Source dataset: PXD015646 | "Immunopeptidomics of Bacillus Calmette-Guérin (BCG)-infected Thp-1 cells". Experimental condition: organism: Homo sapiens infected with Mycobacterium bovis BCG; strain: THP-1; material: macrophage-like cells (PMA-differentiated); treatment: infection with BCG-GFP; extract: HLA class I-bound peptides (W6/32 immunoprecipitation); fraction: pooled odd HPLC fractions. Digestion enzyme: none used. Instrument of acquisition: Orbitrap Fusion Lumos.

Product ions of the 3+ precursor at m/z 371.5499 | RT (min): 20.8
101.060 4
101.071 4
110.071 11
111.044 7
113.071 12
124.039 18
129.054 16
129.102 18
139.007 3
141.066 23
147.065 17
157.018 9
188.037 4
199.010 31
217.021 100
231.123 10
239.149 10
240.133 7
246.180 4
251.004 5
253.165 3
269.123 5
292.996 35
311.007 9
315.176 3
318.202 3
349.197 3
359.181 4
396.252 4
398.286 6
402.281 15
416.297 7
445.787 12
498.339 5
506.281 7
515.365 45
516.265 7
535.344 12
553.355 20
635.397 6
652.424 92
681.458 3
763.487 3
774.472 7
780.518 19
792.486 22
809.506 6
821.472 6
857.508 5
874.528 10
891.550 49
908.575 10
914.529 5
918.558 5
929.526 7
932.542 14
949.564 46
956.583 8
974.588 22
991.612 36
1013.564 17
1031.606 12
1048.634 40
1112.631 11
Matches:
1) GM(+15.99)QKHLRKV	0.99
Elemental formula: C47H85N17O12S | Intensity explained: 36% | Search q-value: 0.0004 | Protein match: Zinc finger protein Rlf (RLF, Q13129) | Residues: 970-978 | Observed mass: 1111.628 Da | Order taken from the database: G1-M2, K8-V9
Fragment matches:
  246.180 y2
  402.281 y3
  515.365 y4
  652.424 y5
  780.518 y6
  908.575 y7
  498.339 y4-NH3
  635.397 y5-NH3
  318.202 y5-NH3^2+
  763.487 y6-NH3
  891.550 y7-NH3
  991.612 y8-CH4SO
  141.066 b2-CH4SO
  269.123 b3-CH4SO
  1112.631 precursor
  398.286 int. LRK
  535.344 int. KHLR
  101.071 imm. Q
  110.071 imm. H